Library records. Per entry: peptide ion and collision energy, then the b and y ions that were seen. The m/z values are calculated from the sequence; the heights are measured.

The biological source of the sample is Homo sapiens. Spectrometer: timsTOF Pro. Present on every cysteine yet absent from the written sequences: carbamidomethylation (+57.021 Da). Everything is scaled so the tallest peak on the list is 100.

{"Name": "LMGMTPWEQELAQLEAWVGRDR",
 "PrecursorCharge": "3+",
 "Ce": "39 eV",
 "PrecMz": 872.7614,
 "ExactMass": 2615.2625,
 "mass": [245.132, 290.146, 302.153, 433.194, 534.241, 551.294, 615.323, 631.294, 650.841, 707.383, 817.374, 835.934, 859.453, 900.455, 993.495, 1042.021, 1092.545, 1158.066, 1186.576, 1252.096],
 "abundance": [46, 20, 37, 22, 51, 19, 24, 23, 40, 29, 15, 28, 13, 25, 27, 100, 43, 40, 42, 28],
 "annotation": ["b2+", "y2+", "b3+", "b4+", "b5+", "y9++", "y10++", "b6+", "y11++", "y12++", "b7+", "y14++", "y7+", "y15++", "y16++", "y17++", "y18++", "y19++", "y20++", "y21++"]}

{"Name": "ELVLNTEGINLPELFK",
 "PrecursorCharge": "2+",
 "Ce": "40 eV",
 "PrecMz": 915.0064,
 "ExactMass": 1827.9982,
 "mass": [243.134, 342.202, 407.265, 455.286, 569.329, 633.361, 670.377, 746.445, 799.420, 860.488, 969.525, 973.572, 1030.593, 1159.636, 1260.683, 1374.726, 1422.747, 1487.810],
 "abundance": [79, 35, 39, 58, 51, 100, 46, 37, 76, 36, 37, 27, 11, 23, 11, 35, 12, 35],
 "annotation": ["b2+", "b3+", "y3+", "b4+", "b5+", "y5+", "b6+", "y6+", "b7+", "y7+", "b9+", "y8+", "y9+", "y10+", "y11+", "y12+", "b13+", "y13+"]}

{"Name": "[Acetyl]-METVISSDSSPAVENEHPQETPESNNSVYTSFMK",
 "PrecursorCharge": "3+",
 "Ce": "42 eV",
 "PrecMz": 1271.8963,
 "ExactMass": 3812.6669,
 "mass": [303.101, 425.222, 503.217, 613.301, 616.301, 703.333, 752.343, 776.365, 979.944, 992.424, 1048.473, 1076.508, 1079.456, 1105.481, 1190.551, 1234.537, 1277.583, 1284.071, 1346.614, 1368.116, 1556.178, 1599.694, 1601.194],
 "abundance": [95, 48, 83, 71, 55, 60, 81, 62, 8, 62, 70, 8, 8, 100, 81, 93, 53, 59, 49, 89, 20, 95, 59],
 "annotation": ["b2+", "y3+", "b4+", "y5+", "b5+", "b6+", "y13++", "y6+", "y17++", "b9+", "y18++", "y9+", "b10+", "b20++", "y10+", "y21++", "y11+", "y22++", "b13+", "y24++", "y28++", "y29++", "b29++"]}

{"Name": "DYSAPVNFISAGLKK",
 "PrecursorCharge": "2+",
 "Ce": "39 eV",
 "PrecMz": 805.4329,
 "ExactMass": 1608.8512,
 "mass": [275.208, 279.098, 366.130, 437.167, 445.313, 516.350, 603.382, 716.466, 863.535, 977.578, 1076.646, 1173.699, 1244.736],
 "abundance": [76, 100, 75, 82, 78, 96, 88, 55, 92, 60, 69, 83, 64],
 "annotation": ["y2+", "b2+", "b3+", "b4+", "y4+", "y5+", "y6+", "y7+", "y8+", "y9+", "y10+", "y11+", "y12+"]}

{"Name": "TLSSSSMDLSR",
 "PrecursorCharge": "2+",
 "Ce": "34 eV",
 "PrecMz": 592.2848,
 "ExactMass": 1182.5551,
 "mass": [375.235, 490.262, 694.308, 708.334, 795.367, 882.399, 969.431, 1082.515],
 "abundance": [20, 32, 19, 37, 48, 41, 100, 50],
 "annotation": ["y3+", "y4+", "b7+", "y6+", "y7+", "y8+", "y9+", "y10+"]}

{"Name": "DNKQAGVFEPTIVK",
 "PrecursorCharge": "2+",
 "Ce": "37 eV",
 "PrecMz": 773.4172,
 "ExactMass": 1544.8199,
 "mass": [246.181, 358.172, 486.231, 557.268, 557.366, 686.408, 833.477, 989.469, 989.567, 1060.604, 1188.662, 1399.722],
 "abundance": [70, 62, 66, 100, 36, 74, 54, 21, 46, 49, 30, 8],
 "annotation": ["y2+", "b3+", "b4+", "b5+", "y5+", "y6+", "y7+", "b9+", "y9+", "y10+", "y11+", "b13+"]}

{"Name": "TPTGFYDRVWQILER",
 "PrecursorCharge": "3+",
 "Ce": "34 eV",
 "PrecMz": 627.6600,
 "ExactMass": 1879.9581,
 "mass": [300.155, 329.698, 417.246, 530.330, 550.322, 658.388, 689.367, 762.902, 791.412, 841.936, 844.468, 890.462, 943.536],
 "abundance": [77, 6, 60, 64, 87, 70, 56, 61, 52, 100, 44, 88, 6],
 "annotation": ["b3+", "y5++", "y3+", "y4+", "y8++", "y5+", "y10++", "y11++", "y12++", "y13++", "y6+", "y14++", "y7+"]}

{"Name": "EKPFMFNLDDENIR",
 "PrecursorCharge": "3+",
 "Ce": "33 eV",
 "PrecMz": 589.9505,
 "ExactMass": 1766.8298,
 "mass": [531.289, 633.307, 646.315, 761.342, 780.375, 874.427],
 "abundance": [73, 100, 78, 55, 77, 71],
 "annotation": ["y4+", "b5+", "y5+", "y6+", "b6+", "y7+"]}

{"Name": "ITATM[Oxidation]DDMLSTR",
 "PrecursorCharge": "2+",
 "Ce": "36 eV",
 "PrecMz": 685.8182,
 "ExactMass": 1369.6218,
 "mass": [363.199, 476.283, 837.377, 984.412, 1085.460, 1156.497],
 "abundance": [100, 54, 94, 43, 46, 50],
 "annotation": ["y3+", "y4+", "y7+", "y8+", "y9+", "y10+"]}

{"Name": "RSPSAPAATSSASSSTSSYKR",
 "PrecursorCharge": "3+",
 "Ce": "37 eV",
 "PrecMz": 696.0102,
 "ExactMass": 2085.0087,
 "mass": [414.714, 420.222, 458.230, 499.262, 501.746, 586.289, 624.297, 640.341, 667.352, 674.821, 738.389, 741.389, 828.421, 839.437, 915.453, 926.469, 1002.485, 1013.501, 1073.522, 1160.554, 1348.634, 1419.671],
 "abundance": [50, 39, 61, 100, 59, 97, 60, 49, 70, 61, 47, 50, 31, 27, 28, 13, 40, 51, 30, 38, 20, 49],
 "annotation": ["y7++", "b9++", "y8++", "b5+", "y9++", "b13++", "y12++", "y5+", "b7+", "y13++", "b8+", "y6+", "y7+", "b9+", "y8+", "b10+", "y9+", "b11+", "y10+", "y11+", "y13+", "y14+"]}

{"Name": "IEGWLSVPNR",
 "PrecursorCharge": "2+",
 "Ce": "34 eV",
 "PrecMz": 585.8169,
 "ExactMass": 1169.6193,
 "mass": [243.134, 300.155, 386.215, 485.283, 572.315, 685.399, 871.478, 928.500, 1057.542],
 "abundance": [90, 87, 77, 51, 100, 59, 51, 85, 68],
 "annotation": ["b2+", "b3+", "y3+", "y4+", "y5+", "y6+", "y7+", "y8+", "y9+"]}

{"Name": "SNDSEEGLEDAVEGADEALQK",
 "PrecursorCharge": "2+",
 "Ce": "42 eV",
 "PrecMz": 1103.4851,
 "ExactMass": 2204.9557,
 "mass": [588.335, 662.226, 703.362, 719.248, 774.399, 832.332, 960.463, 961.375, 1059.532, 1147.439, 1245.596],
 "abundance": [90, 57, 84, 64, 78, 100, 53, 77, 39, 50, 50],
 "annotation": ["y5+", "b6+", "y6+", "b7+", "y7+", "b8+", "y9+", "b9+", "y10+", "b11+", "y12+"]}

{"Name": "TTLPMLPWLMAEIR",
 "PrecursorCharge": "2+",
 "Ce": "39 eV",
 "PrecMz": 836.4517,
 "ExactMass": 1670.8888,
 "mass": [316.187, 413.239, 488.283, 544.280, 619.323, 657.364, 732.407, 918.487, 940.496, 1015.539, 1128.623, 1259.664, 1356.717, 1469.801],
 "abundance": [87, 19, 49, 84, 94, 68, 62, 31, 56, 100, 61, 24, 29, 34],
 "annotation": ["b3+", "b4+", "y4+", "b5+", "y5+", "b6+", "y6+", "y7+", "b8+", "y8+", "y9+", "y10+", "y11+", "y12+"]}

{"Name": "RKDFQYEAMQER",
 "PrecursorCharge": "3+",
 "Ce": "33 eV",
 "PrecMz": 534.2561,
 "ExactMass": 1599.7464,
 "mass": [304.162, 382.174, 400.230, 547.299, 563.261, 634.298, 675.357, 763.340, 838.421, 926.404, 967.463],
 "abundance": [70, 47, 60, 67, 41, 49, 43, 100, 26, 43, 49],
 "annotation": ["y2+", "y6++", "b3+", "b4+", "y4+", "y5+", "b5+", "y6+", "b6+", "y7+", "b7+"]}